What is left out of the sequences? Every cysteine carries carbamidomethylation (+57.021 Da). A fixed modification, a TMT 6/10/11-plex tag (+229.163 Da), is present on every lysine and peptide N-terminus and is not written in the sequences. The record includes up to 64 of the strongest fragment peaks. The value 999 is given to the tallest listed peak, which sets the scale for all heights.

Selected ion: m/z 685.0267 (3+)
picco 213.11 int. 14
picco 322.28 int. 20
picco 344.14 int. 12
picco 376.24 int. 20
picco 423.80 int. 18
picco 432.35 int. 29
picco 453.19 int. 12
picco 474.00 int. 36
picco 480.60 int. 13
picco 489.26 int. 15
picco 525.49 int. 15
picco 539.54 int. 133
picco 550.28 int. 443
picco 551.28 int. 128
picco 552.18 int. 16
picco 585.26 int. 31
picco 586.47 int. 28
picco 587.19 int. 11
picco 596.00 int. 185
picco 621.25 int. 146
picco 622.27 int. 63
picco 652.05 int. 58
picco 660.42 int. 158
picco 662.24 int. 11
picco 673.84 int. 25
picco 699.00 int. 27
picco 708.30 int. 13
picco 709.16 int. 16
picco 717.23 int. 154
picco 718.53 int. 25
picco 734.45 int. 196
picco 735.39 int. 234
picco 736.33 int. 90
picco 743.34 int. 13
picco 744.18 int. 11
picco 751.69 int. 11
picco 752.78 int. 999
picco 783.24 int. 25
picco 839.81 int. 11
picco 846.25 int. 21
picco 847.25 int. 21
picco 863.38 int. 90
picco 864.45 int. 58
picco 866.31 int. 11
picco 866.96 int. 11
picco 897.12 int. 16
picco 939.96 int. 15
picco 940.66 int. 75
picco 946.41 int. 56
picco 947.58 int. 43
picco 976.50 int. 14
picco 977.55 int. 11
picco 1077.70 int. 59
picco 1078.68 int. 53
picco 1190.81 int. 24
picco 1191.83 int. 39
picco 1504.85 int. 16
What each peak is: y2 (322.28) | y7++ (432.35) | y3 (453.19) | b7++ (539.54) | y4 (550.28) | y4 M+1 (551.28) | b8++ (596.00) | y5 (621.25) | y5 M+1 (622.27) | y11++ (660.42) | y12++ or b10++ (717.23) | b4 (734.45) | y6 (735.39) | y6 M+1 (736.33) | b11++ (752.78) | y7 (863.38) | y7 M+1 (864.45) | b6 (946.41) | b6 M+1 (947.58) | y8 (976.50) | y8 M+1 (977.55) | b7 (1077.70) | b8 (1190.81)
Best hit: FMILPDMLQNAPMFR (prob. 99%)
Molecular formula: C91[13C]4H150N21[15N]O22S3
Protein: Small nuclear ribonucleoprotein Sm D3 (PAPYR_3121, A0ABQ8UPX6)
Protein positions: 70-84
Order taken from the database: F1-L4, P5-D6, F14-R15

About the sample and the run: The sample material stems from Paratrimastix pyriformis. The sample: material: cells; tmt channels: differential centrifugation subcellular fractions (LOPIT). Proteins were subjected to digestion with trypsin. Spectra were recorded on Orbitrap Fusion using CID fragmentation. Fragment m/z values are accurate only to about 0.5.